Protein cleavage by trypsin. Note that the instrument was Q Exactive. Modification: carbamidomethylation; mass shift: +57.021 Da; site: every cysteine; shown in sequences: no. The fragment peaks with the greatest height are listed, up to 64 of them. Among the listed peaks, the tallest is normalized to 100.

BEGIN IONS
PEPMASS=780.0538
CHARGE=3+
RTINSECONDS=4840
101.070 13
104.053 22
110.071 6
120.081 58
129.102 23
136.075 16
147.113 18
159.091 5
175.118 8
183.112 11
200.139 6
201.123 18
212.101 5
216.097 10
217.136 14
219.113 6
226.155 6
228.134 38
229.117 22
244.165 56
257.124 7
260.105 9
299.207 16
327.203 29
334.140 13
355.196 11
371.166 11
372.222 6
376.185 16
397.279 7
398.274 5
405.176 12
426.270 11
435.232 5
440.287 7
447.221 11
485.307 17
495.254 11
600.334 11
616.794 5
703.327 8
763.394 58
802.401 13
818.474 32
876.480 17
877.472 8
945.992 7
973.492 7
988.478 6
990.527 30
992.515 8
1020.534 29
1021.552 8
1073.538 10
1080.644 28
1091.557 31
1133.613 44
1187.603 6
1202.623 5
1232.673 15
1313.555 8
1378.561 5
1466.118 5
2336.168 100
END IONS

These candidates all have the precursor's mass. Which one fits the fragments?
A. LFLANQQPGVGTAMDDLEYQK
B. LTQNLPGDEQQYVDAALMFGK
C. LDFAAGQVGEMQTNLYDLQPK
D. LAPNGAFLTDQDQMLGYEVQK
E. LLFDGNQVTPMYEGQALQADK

C; LDFAAGQVGEMQTNLYDLQPK. Counting the matched b and y ions gives 1 for A, 1 for B, 14 for C, 1 for D and 1 for E.

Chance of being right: 99%
Peak assignments: {"immonium Q": 101.070, "immonium M": 104.053, "immonium F": 120.081, "y1-H2O": 129.102, "immonium Y": 136.075, "y1": 147.113, "int(QV-CO)": 200.139, "a2": 201.123, "int(TN)": 216.097, "int(FA)": 219.113, "y2-H2O": 226.155, "int(QV)": 228.134, "b2": 229.117, "y2": 244.165, "int(AGQ)": 257.124, "int(MQ)": 260.105, "int(DFA)": 334.140, "y3-NH3": 355.196, "y3": 372.222, "b3": 376.185, "int(DFAA)": 405.176, "b4": 447.221, "y4": 485.307, "y5": 600.334, "y6": 763.394, "b8": 802.401, "y7": 876.480, "y8-NH3": 973.492, "b10": 988.478, "y8": 990.527, "y9": 1091.557}